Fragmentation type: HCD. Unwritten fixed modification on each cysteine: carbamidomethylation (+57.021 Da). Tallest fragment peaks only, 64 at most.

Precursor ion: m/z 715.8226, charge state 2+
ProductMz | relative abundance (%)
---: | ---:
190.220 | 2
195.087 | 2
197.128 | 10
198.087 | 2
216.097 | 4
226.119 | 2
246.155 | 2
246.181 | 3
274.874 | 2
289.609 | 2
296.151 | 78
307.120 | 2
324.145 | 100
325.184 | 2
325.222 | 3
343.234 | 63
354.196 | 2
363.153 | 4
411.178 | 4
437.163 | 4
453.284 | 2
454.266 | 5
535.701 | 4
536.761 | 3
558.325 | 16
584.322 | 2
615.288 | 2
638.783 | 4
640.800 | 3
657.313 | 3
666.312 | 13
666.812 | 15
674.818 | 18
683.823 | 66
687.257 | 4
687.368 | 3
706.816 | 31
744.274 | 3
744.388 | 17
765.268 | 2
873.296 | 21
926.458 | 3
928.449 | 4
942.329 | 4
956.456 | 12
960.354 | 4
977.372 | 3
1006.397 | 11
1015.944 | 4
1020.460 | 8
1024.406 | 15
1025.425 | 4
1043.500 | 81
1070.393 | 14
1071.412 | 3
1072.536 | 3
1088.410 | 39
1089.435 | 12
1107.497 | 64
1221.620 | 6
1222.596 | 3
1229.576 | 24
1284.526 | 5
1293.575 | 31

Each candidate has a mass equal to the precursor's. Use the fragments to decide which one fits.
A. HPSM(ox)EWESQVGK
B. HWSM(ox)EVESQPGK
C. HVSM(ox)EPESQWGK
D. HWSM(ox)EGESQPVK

D - HWSM(ox)EGESQPVK.

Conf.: 99%
Explained peaks: 197.13 internal PV, 198.09 internal SQ-H2O, 216.10 internal SQ, 226.12 internal QP, 246.18 y2, 296.15 a2, 324.15 b2, 325.18 internal QPV, 325.22 y3-H2O, 343.23 y3, 411.18 b3, 437.16 b7++, 453.28 y4-H2O, 454.27 y4-NH3, 535.70 b9-H2O++, 558.33 y5, 638.78 y11-NH3++, 683.82 prec-CH4SO++, 687.26 b5, 687.37 y6, 706.82 prec-H2O++, 744.27 b6, 744.39 y7, 960.35 b8, 1020.46 y9, 1024.41 b9-CH4SO, 1043.50 y10-CH4SO, 1070.39 b9-H2O, 1088.41 b9, 1107.50 y10, 1229.58 y11-CH4SO, 1284.53 b11, 1293.58 y11